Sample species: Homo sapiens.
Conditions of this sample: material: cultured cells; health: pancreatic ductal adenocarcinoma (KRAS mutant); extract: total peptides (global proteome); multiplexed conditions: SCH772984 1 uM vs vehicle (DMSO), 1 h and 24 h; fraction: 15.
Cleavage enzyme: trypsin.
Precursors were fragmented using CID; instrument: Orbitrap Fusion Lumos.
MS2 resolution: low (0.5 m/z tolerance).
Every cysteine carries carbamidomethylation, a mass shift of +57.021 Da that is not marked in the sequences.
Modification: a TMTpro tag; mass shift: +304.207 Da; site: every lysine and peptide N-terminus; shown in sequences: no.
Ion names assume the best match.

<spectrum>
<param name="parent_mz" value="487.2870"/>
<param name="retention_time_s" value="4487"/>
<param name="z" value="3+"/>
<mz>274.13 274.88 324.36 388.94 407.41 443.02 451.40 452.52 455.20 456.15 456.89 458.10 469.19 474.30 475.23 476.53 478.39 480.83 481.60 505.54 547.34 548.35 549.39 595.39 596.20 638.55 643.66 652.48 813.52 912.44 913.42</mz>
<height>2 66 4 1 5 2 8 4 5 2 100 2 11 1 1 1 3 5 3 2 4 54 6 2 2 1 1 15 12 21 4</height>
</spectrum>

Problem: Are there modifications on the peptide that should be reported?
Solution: Modifications to report: none.

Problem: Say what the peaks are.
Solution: 451.40 [y1 +K]; 548.35 [y2 +P]; 274.88 [y2++]; 324.36 [y3++ +V]; 813.52 [b4]; 407.41 [b4++]; 912.44 [b5 +V]; 456.89 [b5++]; 549.39 [y2 iso1]; 913.42 [b5 iso1]

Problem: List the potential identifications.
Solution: FTMEVPK, 99%

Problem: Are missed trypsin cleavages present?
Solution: There are none.

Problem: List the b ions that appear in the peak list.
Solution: b4 and b5.

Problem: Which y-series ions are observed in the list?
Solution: y1, y2 and y3.

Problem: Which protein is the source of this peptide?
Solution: Stalled ribosome sensor GCN1 (GCN1, Q92616), residues 417 to 423.